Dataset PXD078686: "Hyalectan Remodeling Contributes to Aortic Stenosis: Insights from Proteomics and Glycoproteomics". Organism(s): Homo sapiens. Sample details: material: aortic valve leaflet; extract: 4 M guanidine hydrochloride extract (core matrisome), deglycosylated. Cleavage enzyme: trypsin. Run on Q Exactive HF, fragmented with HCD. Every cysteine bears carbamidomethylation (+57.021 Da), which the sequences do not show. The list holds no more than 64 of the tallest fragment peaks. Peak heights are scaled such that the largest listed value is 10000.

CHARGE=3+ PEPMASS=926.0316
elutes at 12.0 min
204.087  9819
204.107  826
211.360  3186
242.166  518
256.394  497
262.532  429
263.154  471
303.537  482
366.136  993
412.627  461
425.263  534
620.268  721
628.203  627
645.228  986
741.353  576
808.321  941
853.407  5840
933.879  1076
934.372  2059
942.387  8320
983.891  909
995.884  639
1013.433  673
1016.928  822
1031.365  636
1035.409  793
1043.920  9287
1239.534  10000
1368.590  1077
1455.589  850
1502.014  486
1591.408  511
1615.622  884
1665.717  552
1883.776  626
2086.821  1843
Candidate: GPN(HexNAc2Hex3)CSEPECPGNCHLR (probable)
Elemental formula: C107H170N28O52S3
Matched intensity: 78%
Protein: Tenascin (TNC, P24821)
Residues: 182-197
Protein's organism: Homo sapiens
Order not fixed by the main ion series: G1-N3, P7-E8, P10-C13, H14-R16
What each peak is:
HexNAc oxonium	204.09
HexHexNAc oxonium	366.14
y3	425.26
y10²⁺	620.27
b6-NH3	628.20
b6	645.23
y13²⁺	808.32
y7	853.41
Y0²⁺	942.39
y8	1013.43
b9	1031.37
Y1²⁺	1043.92
y10	1239.53
y11	1368.59
y12	1455.59
y13	1615.62
Y0	1883.78
Y1	2086.82